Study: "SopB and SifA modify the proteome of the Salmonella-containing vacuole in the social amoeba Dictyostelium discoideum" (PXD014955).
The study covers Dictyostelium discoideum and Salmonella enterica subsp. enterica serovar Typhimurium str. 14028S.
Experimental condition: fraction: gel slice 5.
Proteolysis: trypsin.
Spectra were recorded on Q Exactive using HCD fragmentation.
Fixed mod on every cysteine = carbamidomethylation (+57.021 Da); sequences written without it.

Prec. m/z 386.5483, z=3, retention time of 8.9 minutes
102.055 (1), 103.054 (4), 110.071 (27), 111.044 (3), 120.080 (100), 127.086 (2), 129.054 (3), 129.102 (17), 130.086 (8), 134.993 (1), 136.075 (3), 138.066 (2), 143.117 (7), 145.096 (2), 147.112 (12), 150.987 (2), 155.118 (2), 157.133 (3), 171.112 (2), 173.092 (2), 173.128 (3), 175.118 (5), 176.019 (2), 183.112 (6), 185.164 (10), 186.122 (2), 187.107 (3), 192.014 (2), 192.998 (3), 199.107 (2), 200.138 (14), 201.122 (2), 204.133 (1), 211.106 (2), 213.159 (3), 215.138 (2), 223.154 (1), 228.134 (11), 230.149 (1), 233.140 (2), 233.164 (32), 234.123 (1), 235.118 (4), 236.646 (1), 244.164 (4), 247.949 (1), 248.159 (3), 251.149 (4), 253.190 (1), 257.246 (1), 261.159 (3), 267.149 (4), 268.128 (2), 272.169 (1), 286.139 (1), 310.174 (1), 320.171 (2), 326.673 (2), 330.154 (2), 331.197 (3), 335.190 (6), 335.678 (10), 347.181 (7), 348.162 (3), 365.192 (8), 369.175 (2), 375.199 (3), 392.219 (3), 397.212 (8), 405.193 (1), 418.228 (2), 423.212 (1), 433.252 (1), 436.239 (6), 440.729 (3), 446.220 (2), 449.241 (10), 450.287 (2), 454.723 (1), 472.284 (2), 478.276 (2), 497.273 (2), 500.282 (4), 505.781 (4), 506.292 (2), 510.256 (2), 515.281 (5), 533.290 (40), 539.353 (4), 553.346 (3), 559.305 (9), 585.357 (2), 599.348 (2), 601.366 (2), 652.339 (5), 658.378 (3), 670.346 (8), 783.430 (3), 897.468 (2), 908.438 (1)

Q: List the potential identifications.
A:
1. FINLHPTSTK (confidence 0.99)

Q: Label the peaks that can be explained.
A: 147.112 (y1 +K), 248.159 (y2 +T), 335.190 (y3 +S), 436.239 (y4 +T), 533.290 (y5 +P), 267.149 (y5²⁺), 670.346 (y6 +H), 335.678 (y6²⁺), 783.430 (y7 +L), 392.219 (y7²⁺), 897.468 (y8 +N), 449.241 (y8²⁺), 505.781 (y9²⁺ +I), 261.159 (b2 +FI), 375.199 (b3 +N), 129.102 (y1-H2O), 130.086 (y1-NH3), 230.149 (y2-H2O), 418.228 (y4-H2O), 515.281 (y5-H2O), 652.339 (y6-H2O), 326.673 (y6-H2O²⁺), 440.729 (y8-NH3²⁺), 497.273 (y9-NH3²⁺), 233.164 (a2), 171.112 (internal-PT-CO), 199.107 (internal-PT), 200.138 (internal-IN-CO), 223.154 (internal-LH-CO), 228.134 (internal-IN), 235.118 (internal-HP), 251.149 (internal-LH), 268.128 (internal-PTS-H2O), 286.139 (internal-PTS), 365.192 (internal-NLH), 478.276 (internal-INLH), 110.071 (H immonium), 120.080 (F immonium)

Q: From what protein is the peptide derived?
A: Uncharacterized protein (DDB_G0275541, Q8MMQ1, Dictyostelium discoideum), residues 119 to 128.